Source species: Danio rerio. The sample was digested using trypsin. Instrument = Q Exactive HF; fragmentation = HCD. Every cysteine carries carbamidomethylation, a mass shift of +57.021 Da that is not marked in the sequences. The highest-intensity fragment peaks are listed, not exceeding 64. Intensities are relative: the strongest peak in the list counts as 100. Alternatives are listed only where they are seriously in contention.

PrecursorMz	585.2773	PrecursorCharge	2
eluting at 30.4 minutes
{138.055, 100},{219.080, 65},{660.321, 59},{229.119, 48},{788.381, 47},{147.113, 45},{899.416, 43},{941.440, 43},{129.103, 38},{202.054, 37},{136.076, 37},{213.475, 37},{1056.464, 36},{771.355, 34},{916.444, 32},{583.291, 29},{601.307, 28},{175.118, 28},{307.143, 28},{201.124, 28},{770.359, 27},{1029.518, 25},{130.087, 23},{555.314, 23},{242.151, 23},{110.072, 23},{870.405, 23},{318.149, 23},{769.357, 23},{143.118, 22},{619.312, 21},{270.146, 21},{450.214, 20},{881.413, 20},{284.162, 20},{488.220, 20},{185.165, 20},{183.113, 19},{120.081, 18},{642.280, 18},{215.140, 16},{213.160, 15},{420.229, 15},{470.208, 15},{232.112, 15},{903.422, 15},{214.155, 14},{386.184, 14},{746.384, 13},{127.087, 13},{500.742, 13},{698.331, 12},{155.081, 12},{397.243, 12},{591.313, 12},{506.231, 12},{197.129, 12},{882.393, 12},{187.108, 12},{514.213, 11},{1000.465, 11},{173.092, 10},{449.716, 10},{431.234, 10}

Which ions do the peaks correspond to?
147.113 (y1 +K), 307.143 (y2 +C), 420.229 (y3 +L), 583.291 (y4 +Y), 769.357 (y6 +AD), 870.405 (y7 +T), 941.440 (y8 +A), 1056.464 (y9 +D), 229.119 (b2 +ID), 129.103 (y1-H2O), 130.087 (y1-NH3), 201.124 (a2), 136.076 (Imm-Y)

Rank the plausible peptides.
IDATADYLCK [0.99]

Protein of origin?
ATP-citrate synthase isoform X1 (aclya, A0AC58ILN4), residues 221 to 230.

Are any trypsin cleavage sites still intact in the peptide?
There are none.